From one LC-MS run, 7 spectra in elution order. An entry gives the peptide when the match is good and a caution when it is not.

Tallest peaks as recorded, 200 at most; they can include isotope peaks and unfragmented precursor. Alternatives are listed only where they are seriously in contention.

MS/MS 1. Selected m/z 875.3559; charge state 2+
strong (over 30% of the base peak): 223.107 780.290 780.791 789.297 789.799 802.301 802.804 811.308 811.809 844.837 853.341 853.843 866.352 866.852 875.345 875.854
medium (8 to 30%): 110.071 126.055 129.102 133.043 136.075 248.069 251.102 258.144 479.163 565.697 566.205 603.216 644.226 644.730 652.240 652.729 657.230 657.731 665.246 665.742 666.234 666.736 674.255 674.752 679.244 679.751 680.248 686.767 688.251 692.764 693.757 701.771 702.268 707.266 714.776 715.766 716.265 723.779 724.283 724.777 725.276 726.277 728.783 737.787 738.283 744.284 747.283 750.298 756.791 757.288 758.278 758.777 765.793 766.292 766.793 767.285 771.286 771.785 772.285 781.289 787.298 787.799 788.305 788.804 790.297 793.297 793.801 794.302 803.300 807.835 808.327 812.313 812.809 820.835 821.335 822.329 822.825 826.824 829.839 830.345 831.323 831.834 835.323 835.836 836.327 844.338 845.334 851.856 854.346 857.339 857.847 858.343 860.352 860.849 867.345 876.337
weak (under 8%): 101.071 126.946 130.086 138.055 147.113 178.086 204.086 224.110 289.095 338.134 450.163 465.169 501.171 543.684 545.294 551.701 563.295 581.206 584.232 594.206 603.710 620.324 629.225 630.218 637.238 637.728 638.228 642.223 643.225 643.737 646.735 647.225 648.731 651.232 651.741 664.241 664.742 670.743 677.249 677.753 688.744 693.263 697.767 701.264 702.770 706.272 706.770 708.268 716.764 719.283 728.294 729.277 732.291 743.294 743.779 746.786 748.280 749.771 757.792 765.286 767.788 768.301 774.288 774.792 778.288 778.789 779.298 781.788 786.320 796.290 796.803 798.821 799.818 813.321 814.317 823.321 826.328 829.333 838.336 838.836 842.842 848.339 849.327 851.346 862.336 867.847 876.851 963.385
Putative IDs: {"SYSC(+57.02)QVTHEGSTVEK, carrying a calcium ion in place of two protons (+37.947 Da) at an undetermined site": "high"}
Ions assigned:
| m/z | ion |
|---|---|
| 101.07 | imm(Q) |
| 110.07 | imm(H) |
| 129.10 | y1-H2O |
| 130.09 | y1-NH3 |
| 133.04 | imm(C(cam)) |
| 136.08 | imm(Y) |
| 147.11 | y1 |
| 223.11 | a2 |
| 224.11 | a2 iso1 |
| 251.10 | b2 |
| 258.14 | y2-H2O |
| 338.13 | b3 |
| 545.29 | y5-H2O |
| 565.70 | b9^2 |
| 594.21 | b10^2 |
| 620.32 | y6 |
| 637.73 | b11^2 |
| 638.23 | b11^2 iso1 |
| 679.24 | b12-H2O^2 |
| 679.75 | b12-H2O^2 iso1 |
| 680.25 | b12-H2O^2 iso2 |
| 688.25 | b12^2 |
| 728.78 | b13-H2O^2 |
| 737.79 | b13^2 |
| 738.28 | b13^2 iso1 |
| 793.30 | b14-H2O^2 |
| 793.80 | b14-H2O^2 iso1 |
| 794.30 | b14-H2O^2 iso2 |
| 802.30 | b14^2 |
| 802.80 | b14^2 iso1 |
| 803.30 | b14^2 iso2 |
| 808.33 | b7-H2O |
| 822.83 | y14-H2O^2 |
| 823.32 | y14-H2O^2 iso1 |
| 826.33 | b7 |
| 866.35 | precursor-H2O^2 |
| 866.85 | precursor-NH3^2 |

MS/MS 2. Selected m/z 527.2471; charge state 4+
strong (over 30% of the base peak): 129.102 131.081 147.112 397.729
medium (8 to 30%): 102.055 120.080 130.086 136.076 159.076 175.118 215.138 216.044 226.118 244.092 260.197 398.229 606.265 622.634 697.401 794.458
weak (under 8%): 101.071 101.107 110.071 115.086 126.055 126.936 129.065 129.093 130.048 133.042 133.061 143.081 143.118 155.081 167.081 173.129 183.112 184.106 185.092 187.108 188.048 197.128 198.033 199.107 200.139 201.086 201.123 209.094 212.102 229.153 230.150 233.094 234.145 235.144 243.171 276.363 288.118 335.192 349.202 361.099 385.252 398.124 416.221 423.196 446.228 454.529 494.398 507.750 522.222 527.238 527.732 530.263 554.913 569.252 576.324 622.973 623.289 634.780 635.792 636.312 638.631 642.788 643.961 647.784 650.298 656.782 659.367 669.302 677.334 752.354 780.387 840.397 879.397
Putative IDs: {"SAELNKEVSTNTAM(+15.99)IQTSK, carrying a calcium ion in place of two protons (+37.947 Da) at an undetermined site": "high"}
Ions assigned:
| m/z | ion |
|---|---|
| 101.07 | imm(Q) |
| 101.11 | imm(K) |
| 102.06 | imm(E) |
| 129.10 | y1-H2O |
| 130.09 | y1-NH3 |
| 131.08 | a2 |
| 147.11 | y1 |
| 159.08 | b2 |
| 234.15 | y2 |
| 288.12 | b3 |
| 335.19 | y3 |
| 446.23 | y4-NH3 |
| 569.25 | y15^3 |
| 576.32 | y5 |
| 606.27 | b11^2 |
| 647.78 | b12-H2O^2 |
| 656.78 | b12^2 |
| 659.37 | y6-CH4SO |

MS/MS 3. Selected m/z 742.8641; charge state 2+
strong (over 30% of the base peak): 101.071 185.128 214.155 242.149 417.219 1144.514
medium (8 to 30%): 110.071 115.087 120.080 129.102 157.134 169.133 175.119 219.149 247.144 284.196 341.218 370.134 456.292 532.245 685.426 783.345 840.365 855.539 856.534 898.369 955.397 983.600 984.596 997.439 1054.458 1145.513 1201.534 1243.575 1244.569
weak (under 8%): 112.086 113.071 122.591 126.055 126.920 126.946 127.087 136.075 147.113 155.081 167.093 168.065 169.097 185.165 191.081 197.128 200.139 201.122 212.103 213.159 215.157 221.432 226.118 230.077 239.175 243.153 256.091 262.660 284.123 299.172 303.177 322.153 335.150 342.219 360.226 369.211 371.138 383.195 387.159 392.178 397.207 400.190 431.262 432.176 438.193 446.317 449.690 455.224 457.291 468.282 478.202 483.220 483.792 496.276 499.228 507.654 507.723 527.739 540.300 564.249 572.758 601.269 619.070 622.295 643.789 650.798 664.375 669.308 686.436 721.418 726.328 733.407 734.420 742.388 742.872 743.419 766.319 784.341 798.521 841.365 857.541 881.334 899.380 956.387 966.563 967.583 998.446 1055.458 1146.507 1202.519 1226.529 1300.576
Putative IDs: {"(+57.02)-ALVFVDNHDNQR": "moderate"}
Ions assigned:
| m/z | ion |
|---|---|
| 101.07 | a1 |
| 110.07 | imm(H) |
| 112.09 | imm(R-NH3) |
| 120.08 | imm(F) |
| 175.12 | y1 |
| 185.17 | internal LV-CO |
| 213.16 | internal LV |
| 214.16 | a2 |
| 215.16 | a2 iso1 |
| 219.15 | internal VF-CO |
| 230.08 | internal DN |
| 242.15 | b2 |
| 243.15 | b2 iso1 |
| 247.14 | internal VF |
| 303.18 | y2 |
| 341.22 | b3 |
| 342.22 | b3 iso1 |
| 360.23 | internal LVF |
| 392.18 | y6^2 |
| 400.19 | y3-NH3 |
| 417.22 | y3 |
| 449.69 | y7^2 |
| 499.23 | y8^2 |
| 532.25 | y4 |
| 564.25 | y9-NH3^2 |
| 572.76 | y9^2 |
| 622.30 | y10^2 |
| 669.31 | y5 |
| 766.32 | y6-NH3 |
| 783.35 | y6 |
| 881.33 | y7-NH3 |
| 898.37 | y7 |
| 899.38 | y7 iso1 |
| 997.44 | y8 |
| 998.45 | y8 iso1 |
| 1144.51 | y9 |
| 1145.51 | y9 iso1 |
| 1146.51 | y9 iso2 |
| 1243.58 | y10 |
| 1244.57 | y10 iso1 |

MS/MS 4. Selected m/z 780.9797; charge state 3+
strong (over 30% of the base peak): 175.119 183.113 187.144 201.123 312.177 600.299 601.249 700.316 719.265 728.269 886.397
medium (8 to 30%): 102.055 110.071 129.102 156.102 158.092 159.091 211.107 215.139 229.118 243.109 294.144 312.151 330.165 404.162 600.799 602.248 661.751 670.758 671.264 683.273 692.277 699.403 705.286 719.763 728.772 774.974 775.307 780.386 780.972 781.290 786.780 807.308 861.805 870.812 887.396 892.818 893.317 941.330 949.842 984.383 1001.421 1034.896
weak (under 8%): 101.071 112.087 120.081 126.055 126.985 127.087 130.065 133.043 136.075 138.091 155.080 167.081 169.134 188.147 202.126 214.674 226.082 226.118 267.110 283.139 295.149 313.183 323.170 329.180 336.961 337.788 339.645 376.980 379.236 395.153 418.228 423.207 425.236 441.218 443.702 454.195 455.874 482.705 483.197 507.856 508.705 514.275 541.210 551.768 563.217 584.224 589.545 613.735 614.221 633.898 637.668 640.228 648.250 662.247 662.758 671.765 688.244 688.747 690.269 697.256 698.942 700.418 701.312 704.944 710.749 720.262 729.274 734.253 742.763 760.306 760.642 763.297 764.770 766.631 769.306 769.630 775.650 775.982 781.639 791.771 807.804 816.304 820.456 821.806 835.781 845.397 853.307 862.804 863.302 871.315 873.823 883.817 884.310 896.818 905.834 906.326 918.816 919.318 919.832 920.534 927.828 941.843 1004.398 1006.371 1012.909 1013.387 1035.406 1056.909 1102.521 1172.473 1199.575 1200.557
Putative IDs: {"EVTINPDTTC(+57.02)GNDWVC(+57.02)EHR plus a calcium ion in place of two protons (+37.947 Da), site not determined": "high"}
Ions assigned:
| m/z | ion |
|---|---|
| 102.06 | a1 |
| 110.07 | imm(H) |
| 112.09 | imm(R-NH3) |
| 133.04 | imm(C(cam)) |
| 158.09 | y1-NH3 |
| 159.09 | imm(W) |
| 175.12 | y1 |
| 187.14 | internal TI-CO |
| 188.15 | internal TI-CO iso1 |
| 201.12 | a2 |
| 202.13 | a2 iso1 |
| 211.11 | b2-H2O |
| 215.14 | internal TI |
| 229.12 | b2 |
| 312.15 | b3-H2O |
| 312.18 | y2 |
| 313.18 | y2 iso1 |
| 329.18 | internal TIN |
| 330.17 | b3 |
| 423.21 | y3-H2O |
| 425.24 | b4-H2O |
| 441.22 | y3 |
| 443.70 | y6^2 |
| 584.22 | y4-NH3 |
| 601.25 | y4 |
| 602.25 | y4 iso1 |
| 671.26 | y16^3 |
| 700.32 | y5 |
| 704.94 | y17^3 |
| 774.97 | precursor-H2O^3 |
| 775.31 | precursor-H2O^3 iso1 |
| 807.31 | b7 |
| 835.78 | y13-NH3^2 |
| 883.82 | y14-H2O^2 |
| 886.40 | y6 |
| 887.40 | y6 iso1 |
| 892.82 | y14^2 |
| 893.32 | y14^2 iso1 |
| 941.33 | y15-NH3^2 |
| 949.84 | y15^2 |
| 984.38 | y7-NH3 |
| 1001.42 | y7 |
| 1056.91 | y17^2 |
| 1172.47 | y9 |

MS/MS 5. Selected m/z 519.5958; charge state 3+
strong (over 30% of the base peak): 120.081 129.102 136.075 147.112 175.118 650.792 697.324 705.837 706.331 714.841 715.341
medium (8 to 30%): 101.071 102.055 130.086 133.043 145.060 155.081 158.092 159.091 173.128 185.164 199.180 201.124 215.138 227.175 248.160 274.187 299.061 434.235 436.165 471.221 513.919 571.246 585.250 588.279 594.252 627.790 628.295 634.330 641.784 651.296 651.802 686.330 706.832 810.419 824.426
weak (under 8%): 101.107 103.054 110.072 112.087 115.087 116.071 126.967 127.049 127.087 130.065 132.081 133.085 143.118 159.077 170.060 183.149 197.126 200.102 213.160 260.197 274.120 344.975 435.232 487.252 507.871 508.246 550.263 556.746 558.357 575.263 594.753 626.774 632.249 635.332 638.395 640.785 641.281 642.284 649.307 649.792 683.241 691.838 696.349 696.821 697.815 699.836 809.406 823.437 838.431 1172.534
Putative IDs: {"KGGSFQLNELQGLK with a calcium ion in place of two protons (+37.947 Da); the site is not settled": "very low"}
Ions assigned:
| m/z | ion |
|---|---|
| 101.07 | imm(Q) |
| 101.11 | a1 |
| 120.08 | imm(F) |
| 129.10 | y1-H2O |
| 130.09 | y1-NH3 |
| 147.11 | y1 |
| 260.20 | y2 |
| 513.92 | precursor-NH3^3 |
| 556.75 | b10^2 |
| 558.36 | y5 |
| 588.28 | b6-NH3 |
| 640.79 | b12-NH3^2 |
| 641.28 | b12-NH3^2 iso1 |
| 686.33 | y12^2 |
| 696.82 | b13-H2O^2 |
| 697.32 | b13-NH3^2 |
| 705.84 | b13^2 |
| 706.33 | y13-NH3^2 |
| 706.83 | y13-NH3^2 iso1 |
| 714.84 | y13^2 |
| 715.34 | y13^2 iso1 |

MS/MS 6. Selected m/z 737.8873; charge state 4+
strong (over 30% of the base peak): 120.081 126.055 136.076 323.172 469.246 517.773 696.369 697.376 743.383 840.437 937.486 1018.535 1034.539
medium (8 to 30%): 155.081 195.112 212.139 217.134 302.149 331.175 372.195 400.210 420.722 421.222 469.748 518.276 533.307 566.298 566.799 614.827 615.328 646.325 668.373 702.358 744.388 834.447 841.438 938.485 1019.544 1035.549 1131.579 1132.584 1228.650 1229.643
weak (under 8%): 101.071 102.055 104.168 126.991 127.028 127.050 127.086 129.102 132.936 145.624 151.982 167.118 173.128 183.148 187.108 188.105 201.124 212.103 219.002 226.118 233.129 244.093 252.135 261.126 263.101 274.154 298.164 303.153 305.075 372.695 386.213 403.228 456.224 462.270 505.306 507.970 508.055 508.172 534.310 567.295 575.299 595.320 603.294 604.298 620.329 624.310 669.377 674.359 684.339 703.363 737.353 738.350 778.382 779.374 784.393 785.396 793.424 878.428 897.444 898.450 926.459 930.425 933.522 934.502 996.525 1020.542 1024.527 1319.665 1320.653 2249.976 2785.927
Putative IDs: no reliable match

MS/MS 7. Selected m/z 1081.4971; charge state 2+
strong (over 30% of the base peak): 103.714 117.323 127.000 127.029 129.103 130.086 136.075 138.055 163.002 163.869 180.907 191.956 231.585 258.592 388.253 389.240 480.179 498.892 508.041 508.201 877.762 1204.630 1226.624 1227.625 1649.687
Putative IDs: {"KNC(+57.02)QDM(+15.99)IKTYQESEEIK as its M+2 isotope": "very low", "KN(+0.98)C(+57.02)QDM(+15.99)IKTYQESEEIK as its M+1 isotope": "very low", "KNC(+57.02)QDM(+15.99)IKTYQ(+0.98)ESEEIK as its M+1 isotope": "very low"}
Ions assigned for the first candidate:
| m/z | ion |
|---|---|
| 129.10 | y1-H2O |
| 130.09 | y1-NH3 |
| 136.08 | imm(Y) |
| 389.24 | y3 |

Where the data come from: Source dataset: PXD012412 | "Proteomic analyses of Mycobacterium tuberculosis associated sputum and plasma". Organisms in this study: Mycobacterium tuberculosis and Homo sapiens. Proteomic survey of sputum and blood plasma from people with active tuberculosis, latent tuberculosis and healthy individuals, aiming to find biomarkers that distinguish infection outcomes. Sample details: extract: FASP tryptic digest. Cleavage enzyme: trypsin. Data were collected with HCD fragmentation on Q Exactive.